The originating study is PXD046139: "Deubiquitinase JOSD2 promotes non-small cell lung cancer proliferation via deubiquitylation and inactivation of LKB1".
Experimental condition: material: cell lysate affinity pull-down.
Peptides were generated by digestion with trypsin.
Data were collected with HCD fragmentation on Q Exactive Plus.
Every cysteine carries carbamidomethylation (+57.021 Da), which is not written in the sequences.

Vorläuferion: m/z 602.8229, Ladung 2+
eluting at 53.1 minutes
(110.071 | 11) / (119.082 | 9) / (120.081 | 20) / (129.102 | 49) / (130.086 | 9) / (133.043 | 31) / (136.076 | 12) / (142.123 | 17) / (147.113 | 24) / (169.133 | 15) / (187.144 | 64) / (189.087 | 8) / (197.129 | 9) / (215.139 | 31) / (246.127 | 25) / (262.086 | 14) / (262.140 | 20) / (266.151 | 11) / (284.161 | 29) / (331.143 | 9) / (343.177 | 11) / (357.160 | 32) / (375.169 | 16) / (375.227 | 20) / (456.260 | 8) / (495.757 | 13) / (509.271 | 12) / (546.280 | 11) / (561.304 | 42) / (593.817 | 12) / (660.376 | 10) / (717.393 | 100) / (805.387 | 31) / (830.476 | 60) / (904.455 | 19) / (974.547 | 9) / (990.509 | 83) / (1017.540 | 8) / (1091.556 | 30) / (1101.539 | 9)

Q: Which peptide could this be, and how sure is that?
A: LTCLGVWLDK
How sure: high

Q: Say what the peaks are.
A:
717.393: y6
990.509: y8
187.144: a2
830.476: y7
129.102: y1-H2O
561.304: y4
357.160: b3-H2O
215.139: b2
133.043: imm(C(cam))
1091.556: y9
147.113: y1
375.227: y3
262.140: y2
375.169: b3
262.086: int TC
495.757: y8++
593.817: parent-H2O++
546.280: y9++
343.177: int GVW
660.376: y5
197.129: b2-H2O
331.143: int CLG
130.086: y1-NH3
456.260: int LGVW